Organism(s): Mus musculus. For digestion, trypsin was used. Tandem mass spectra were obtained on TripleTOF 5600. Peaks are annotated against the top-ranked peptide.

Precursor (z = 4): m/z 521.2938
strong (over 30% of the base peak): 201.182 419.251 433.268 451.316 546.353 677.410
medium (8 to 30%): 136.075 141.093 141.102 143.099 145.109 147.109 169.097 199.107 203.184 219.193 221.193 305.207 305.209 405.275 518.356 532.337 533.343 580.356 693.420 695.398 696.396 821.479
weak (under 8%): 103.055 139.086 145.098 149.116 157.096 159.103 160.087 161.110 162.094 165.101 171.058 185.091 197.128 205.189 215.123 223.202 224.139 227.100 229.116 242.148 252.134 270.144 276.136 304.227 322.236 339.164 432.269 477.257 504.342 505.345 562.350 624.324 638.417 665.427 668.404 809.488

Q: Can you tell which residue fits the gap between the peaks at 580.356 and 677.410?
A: The distance between the peaks is 97.054, which fits the residue mass of proline (P), 97.053.

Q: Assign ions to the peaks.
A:
mz,ion
451.316,y1+ +K(+304.21)
580.356,y2+ +E
677.410,y3+ +P
433.268,b1+ +(+304.21)-Q
546.353,b2+ +L
693.420,b3+ +F
821.479,b4+ +Q
562.350,y2-H2O+
405.275,a1+
518.356,a2+
665.427,a3+
141.102,PA-CO internal
157.096,SP-CO internal
169.097,PA internal
185.091,SP internal
199.107,TP internal
227.100,PE internal
229.116,LD internal
242.148,QL internal
252.134,PAT-H2O internal
270.144,PAT internal
305.209,intact tag

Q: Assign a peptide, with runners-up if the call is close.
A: {"(+304.21)-QLFQLDSPATPEK(+304.21)": 0.99}

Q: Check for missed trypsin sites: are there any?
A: There are none.

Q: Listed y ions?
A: y1, y2 and y3.

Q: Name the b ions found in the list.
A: b1, b2, b3 and b4.

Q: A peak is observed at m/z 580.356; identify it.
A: It is y2+ at m/z 580.356: the last 2 residues (EK), charge 1+.